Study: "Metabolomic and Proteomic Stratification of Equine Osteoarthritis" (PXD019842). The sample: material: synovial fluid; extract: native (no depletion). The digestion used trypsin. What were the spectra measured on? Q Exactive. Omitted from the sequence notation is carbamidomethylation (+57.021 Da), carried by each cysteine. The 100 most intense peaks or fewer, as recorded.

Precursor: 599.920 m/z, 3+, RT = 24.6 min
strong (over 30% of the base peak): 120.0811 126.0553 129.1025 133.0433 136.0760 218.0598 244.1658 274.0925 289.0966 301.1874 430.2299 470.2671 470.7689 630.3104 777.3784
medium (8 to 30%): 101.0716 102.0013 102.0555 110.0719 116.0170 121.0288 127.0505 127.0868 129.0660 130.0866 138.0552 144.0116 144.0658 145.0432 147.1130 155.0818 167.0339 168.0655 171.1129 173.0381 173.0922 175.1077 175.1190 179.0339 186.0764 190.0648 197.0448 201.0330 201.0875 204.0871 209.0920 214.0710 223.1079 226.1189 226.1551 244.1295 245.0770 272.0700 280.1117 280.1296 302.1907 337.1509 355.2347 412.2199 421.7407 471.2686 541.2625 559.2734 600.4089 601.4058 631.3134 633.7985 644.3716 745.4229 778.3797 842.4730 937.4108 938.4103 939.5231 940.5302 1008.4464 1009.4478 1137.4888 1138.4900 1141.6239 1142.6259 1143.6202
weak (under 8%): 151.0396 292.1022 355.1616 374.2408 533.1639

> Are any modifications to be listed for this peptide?
No, nothing to report.

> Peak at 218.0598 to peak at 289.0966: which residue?
The separation is 71.0368, consistent with alanine (A) at residue mass 71.0371.

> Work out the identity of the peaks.
imm(E) = 102.0555 | imm(F) = 120.0811 | y1-H2O+ = 129.1025 | y1-NH3+ = 130.0866 | a1+ = 133.0433 | y1+ = 147.1130 | a2+ = 190.0648 | b2+ = 218.0598 | y2-H2O+ = 226.1551 | y2+ = 244.1658 | b3+ = 289.0966 | y3+ = 301.1874 | y3+ M+1 = 302.1907 | y4-H2O+ = 412.2199 | y4+ = 430.2299 | b5+ = 533.1639 | y5-H2O+ = 541.2625 | y5+ = 559.2734 | y6+ = 630.3104 | y6+ M+1 = 631.3134 | y7+ = 777.3784 | y7+ M+1 = 778.3797 | y8+ = 937.4108 | y8+ M+1 = 938.4103 | y9+ = 1008.4464 | y9+ M+1 = 1009.4478 | y10+ = 1137.4888 | y10+ M+1 = 1138.4900

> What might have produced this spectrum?
CGAEDKEACFAEEGPK, 99%

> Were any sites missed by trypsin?
1, on the C-terminal side of K6.

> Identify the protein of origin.
Albumin (ALB, A0A3Q2I2E9), residues 619 to 634.